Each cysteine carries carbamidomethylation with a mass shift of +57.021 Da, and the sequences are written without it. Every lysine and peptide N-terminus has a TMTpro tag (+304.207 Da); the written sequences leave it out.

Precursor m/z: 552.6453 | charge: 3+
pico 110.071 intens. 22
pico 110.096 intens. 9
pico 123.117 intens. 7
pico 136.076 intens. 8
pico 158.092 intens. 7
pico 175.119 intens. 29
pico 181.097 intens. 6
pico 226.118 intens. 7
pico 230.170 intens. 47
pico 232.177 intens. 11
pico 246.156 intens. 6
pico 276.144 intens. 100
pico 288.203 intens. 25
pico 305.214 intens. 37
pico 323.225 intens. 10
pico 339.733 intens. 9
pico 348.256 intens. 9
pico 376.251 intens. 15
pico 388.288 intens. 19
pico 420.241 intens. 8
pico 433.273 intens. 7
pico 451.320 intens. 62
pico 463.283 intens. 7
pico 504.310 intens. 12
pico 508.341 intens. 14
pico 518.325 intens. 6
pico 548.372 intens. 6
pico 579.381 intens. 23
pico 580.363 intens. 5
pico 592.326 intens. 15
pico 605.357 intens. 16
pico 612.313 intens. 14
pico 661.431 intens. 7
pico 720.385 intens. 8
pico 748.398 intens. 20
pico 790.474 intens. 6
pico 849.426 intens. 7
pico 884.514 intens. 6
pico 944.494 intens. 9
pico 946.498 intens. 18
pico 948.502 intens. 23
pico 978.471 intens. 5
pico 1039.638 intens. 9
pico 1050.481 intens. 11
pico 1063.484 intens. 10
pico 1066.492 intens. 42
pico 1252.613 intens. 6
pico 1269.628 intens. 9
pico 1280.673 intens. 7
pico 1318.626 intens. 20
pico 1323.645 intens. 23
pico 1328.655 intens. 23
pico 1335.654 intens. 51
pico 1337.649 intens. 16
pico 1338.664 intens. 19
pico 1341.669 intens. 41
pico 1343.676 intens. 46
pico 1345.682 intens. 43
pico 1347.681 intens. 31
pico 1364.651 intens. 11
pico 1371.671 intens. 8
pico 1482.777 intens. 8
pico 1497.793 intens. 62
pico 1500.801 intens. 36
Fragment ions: y1 at 451.32; y3²⁺ at 339.73; y8 at 1280.67; b1 at 376.25; b2 at 463.28; b3 at 592.33; b4 at 720.39; b5 at 849.43; b6 at 978.47; y3-NH3 at 661.43; y4-NH3 at 790.47; a1 at 348.26; cleaved tag at 305.21
Top hit: ASEQEEARK
Confidence in the match: probable, 90%
Modifications: only the fixed ones
Formula: C57[13C]14H120N16[15N]4O24
Backbone bonds with an ion: 7 of 8
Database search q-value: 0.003
Protein: Protein PRRC2B (Prrc2b, Q7TPM1)
Location: 839-847
Taxon: Mus musculus
Precursor neutral mass: 1654.914 Da
Order taken from the database: A7-R8

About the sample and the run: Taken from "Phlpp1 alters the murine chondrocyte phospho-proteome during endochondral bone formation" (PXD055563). Sample source (organism): Mus musculus. Digestion was done with trypsin. MS/MS acquired on Orbitrap Fusion Lumos.